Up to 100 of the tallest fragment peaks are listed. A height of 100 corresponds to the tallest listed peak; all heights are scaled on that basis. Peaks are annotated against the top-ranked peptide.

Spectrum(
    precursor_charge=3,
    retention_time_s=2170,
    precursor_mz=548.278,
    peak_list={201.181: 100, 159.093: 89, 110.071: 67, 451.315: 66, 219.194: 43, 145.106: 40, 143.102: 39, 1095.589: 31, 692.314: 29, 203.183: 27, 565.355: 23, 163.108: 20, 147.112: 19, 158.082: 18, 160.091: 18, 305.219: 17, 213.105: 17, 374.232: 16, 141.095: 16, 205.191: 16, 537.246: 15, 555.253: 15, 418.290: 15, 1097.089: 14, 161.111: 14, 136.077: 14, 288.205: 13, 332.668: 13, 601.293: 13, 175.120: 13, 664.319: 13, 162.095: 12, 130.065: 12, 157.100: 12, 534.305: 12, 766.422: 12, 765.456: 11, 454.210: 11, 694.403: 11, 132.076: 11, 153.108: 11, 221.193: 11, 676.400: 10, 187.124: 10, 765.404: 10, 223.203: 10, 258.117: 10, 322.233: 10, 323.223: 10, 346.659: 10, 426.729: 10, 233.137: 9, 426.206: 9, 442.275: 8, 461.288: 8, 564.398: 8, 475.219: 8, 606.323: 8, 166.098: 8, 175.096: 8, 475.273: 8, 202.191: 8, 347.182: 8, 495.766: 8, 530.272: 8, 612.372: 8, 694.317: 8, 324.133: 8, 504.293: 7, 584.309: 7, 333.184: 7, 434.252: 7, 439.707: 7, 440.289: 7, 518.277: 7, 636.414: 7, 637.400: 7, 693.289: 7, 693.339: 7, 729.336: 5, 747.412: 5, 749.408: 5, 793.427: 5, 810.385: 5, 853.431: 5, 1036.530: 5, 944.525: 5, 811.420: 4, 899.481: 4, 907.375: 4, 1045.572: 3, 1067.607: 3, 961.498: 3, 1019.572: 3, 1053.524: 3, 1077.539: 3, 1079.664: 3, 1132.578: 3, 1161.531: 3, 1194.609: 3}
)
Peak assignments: y1+ 451.32; y3+ 565.36; y4+ 694.40; y5+ 765.46; b1+ 454.21; b2+ 555.25; b3+ 692.31; b3++ 346.66; b4++ 439.71; b5++ 475.22; y4-H2O+ 676.40; b2-H2O+ 537.25; a3+ 664.32; immonium H 110.07; immonium W 159.09
Candidate sequences:
  [+304.2054]-C[+45.9877]THWAEGGK[+304.2054] (confidence 99%)
Modifications: an iTRAQ 8-plex tag on the N-terminus, methylthio (MMTS) blocking on C1 and an iTRAQ 8-plex tag on K9 | Chemical formula: C57[13C]14H111N19[15N]2O19S2 | Backbone bonds with an ion: 7 of 8 | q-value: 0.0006 | Source protein: C-1-tetrahydrofolate synthase, cytoplasmic (MTHFD1, P11586) | Residues: 785-793 | Neutral mass: 1641.812 Da

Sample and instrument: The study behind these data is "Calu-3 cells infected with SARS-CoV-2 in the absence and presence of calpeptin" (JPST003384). In terms of species, the sample is from Homo sapiens. Proteolysis: trypsin. Source instrument: TripleTOF 5600.